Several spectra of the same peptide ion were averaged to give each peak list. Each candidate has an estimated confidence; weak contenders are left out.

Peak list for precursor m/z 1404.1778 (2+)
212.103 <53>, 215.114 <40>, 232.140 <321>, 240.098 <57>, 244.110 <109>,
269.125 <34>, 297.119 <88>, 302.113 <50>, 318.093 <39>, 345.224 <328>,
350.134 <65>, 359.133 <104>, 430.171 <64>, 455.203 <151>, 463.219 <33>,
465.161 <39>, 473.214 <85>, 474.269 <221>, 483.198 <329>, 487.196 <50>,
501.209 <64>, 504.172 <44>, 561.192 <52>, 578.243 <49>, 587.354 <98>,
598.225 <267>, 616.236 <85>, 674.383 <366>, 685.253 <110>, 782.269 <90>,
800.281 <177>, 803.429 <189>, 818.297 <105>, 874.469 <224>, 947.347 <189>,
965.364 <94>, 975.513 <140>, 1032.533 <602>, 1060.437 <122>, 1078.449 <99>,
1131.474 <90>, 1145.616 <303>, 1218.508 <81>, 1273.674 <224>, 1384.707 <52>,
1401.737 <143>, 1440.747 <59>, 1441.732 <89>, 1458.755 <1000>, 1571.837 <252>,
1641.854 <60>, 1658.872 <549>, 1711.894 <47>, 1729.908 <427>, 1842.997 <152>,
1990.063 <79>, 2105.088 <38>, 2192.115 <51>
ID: EGAGWDSDFLASIGQQLGTAESLELGR - 99%
Chemical formula: C121H187N33O44 | Cleavages seen: 21 of 26 | Protein: Putative acyl-CoA dehydrogenase AidB (aidB, P33224) | Residues: 34-60 | Protein's organism: Escherichia coli
Ion assignments:
215.114 y2-17
232.140 y2
240.098 b3-18
244.110 internal-GW
297.119 b4-18
302.113 internal-WD
318.093 internal-DSD
345.224 y3
350.134 internal-SDF
359.133 internal-GWD
430.171 internal-AGWD
463.219 internal-SDFL
465.161 internal-DSDF
473.214 a5
474.269 y4
483.198 b5-18
501.209 b5
504.172 internal-WDSD
587.354 y5
598.225 b6-18
616.236 b6
674.383 y6
685.253 b7-18
800.281 b8-18
803.429 y7
818.297 b8
874.469 y8
947.347 b9-18
965.364 b9
975.513 y9
1032.533 y10
1060.437 b10-18
1078.449 b10
1131.474 b11-18
1145.616 y11
1218.508 b12-18
1273.674 y12
1384.707 y13-17
1401.737 y13
1440.747 y14-18
1441.732 y14-17
1458.755 y14
1571.837 y15
1641.854 y16-17
1658.872 y16
1711.894 y17-18
1729.908 y17
1842.997 y18
1990.063 y19
2105.088 y20
2192.115 y21

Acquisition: Source organism: Escherichia coli. Note that fragmentation was by HCD.